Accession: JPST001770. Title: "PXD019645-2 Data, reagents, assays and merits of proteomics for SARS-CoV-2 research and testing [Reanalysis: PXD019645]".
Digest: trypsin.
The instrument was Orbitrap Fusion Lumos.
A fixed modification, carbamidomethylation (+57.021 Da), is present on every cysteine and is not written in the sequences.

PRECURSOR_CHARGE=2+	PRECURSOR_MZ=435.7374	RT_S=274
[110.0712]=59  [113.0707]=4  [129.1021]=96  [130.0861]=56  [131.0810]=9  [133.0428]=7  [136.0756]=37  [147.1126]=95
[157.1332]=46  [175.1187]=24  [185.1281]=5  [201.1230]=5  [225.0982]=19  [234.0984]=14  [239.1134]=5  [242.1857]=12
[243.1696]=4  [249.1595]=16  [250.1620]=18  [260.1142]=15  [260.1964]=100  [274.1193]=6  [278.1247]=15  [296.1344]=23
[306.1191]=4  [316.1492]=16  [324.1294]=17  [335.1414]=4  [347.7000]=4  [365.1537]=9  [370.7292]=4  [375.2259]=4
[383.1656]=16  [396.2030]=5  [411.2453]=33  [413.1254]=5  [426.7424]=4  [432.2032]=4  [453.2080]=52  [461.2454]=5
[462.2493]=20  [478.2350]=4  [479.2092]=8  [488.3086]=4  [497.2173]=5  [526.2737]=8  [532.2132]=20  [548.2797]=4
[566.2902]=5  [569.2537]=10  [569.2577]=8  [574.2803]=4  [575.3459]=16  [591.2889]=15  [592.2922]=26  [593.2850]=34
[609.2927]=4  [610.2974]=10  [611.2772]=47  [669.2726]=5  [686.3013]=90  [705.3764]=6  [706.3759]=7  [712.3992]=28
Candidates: {"GTHSLDIK": 0.99}
Explained intensity: 53%
Bond coverage: 6 of 7
Measured neutral mass: 869.460 Da
Explained peaks: y1 at 147.1126; y2 at 260.1964; y3 at 375.2259; y4 at 488.3086; y5 at 575.3459; y6 at 712.3992; b3 at 296.1344; b4 at 383.1656; b6 at 611.2772; y1-H2O at 129.1021; y1-NH3 at 130.0861; y2-H2O at 242.1857; y2-NH3 at 243.1696; y6-H2O^2 at 347.7000; b3-H2O at 278.1247; b4-H2O at 365.1537; b5-H2O at 478.2350; a2 at 131.0810; int(SLD) at 316.1492; int(HSLD) at 453.2080; imm H at 110.0712